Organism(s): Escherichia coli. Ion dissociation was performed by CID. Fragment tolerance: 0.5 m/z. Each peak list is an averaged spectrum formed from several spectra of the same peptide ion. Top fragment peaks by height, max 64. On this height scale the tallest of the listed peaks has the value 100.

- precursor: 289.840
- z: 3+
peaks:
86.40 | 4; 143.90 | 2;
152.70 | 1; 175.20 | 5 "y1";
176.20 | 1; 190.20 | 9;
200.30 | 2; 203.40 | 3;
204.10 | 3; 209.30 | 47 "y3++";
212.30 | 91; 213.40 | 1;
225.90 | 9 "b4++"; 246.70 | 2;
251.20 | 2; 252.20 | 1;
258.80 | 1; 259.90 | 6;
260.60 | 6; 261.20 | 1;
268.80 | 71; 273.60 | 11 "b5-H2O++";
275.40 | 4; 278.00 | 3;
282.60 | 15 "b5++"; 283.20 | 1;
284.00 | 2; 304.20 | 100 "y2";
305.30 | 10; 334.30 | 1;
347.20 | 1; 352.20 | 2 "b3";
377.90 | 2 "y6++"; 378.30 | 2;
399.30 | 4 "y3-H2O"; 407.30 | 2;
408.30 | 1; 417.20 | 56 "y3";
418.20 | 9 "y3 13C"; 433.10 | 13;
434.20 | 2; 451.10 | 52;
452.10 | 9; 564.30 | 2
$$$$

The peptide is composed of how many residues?
Number of residues: 7.

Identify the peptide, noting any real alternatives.
1) LHTVLER, probability 99%

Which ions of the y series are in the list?
y1, y2, y3 and y6.